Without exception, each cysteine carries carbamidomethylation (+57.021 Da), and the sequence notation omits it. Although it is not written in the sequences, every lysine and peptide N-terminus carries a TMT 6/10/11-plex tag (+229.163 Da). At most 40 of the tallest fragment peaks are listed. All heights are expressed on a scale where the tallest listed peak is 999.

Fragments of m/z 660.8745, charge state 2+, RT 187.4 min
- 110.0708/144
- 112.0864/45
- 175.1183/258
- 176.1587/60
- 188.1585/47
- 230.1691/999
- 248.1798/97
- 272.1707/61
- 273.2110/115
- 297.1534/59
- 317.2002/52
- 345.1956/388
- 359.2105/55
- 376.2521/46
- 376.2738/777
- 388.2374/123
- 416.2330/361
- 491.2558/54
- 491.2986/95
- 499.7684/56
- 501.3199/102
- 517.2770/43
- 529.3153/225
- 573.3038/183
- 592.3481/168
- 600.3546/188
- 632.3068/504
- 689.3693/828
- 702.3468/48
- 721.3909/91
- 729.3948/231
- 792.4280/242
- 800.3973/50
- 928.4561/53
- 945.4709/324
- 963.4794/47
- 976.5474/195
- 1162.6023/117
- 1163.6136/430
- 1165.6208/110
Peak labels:
mz,ion
230.1691,intact tag
317.2002,a1
345.1956,b1
376.2738,y1
388.2374,a2
416.2330,b2
491.2986,y2
501.3199,a3
529.3153,b3
592.3481,y3
600.3546,b4
721.3909,y4
729.3948,b5
792.4280,y5
945.4709,b7
976.5474,y7
Sequence: DALAETDK
Estimated probability: 99%
Not ruled out: none
Mods: only the fixed ones | Formula: C51[13C]8H99N11[15N]2O20 | Monoisotopic mass: 1319.7338 Da | Mass error: +0.5 ppm | Explained intensity: 57% | Backbone bonds with an ion: 7 of 7 | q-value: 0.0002 | Residues the ladder does not order: none

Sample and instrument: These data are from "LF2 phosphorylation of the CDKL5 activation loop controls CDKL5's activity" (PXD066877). Biological source: Chlamydomonas reinhardtii. Conditions of this sample: method: TMT 6-plex, Q Exactive Plus. Peptides were produced with trypsin as the protease. Fragmented by HCD.